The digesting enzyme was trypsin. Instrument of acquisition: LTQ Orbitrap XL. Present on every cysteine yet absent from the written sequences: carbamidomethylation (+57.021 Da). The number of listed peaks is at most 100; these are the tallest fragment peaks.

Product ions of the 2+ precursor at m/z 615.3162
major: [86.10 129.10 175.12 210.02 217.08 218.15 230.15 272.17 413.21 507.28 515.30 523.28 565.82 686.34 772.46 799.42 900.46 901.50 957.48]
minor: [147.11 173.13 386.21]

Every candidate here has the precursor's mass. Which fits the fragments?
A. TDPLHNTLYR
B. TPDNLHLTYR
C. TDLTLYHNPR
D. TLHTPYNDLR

Candidate C, TDLTLYHNPR.

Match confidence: confident
Annotation: 272.17: y2, 686.34: y5, 86.10: imm(L/I), 523.28: y4, 217.08: b2, 900.46: y7, 799.42: y6, 507.28: y8^2, 175.12: y1, 413.21: b4-H2O, 386.21: y3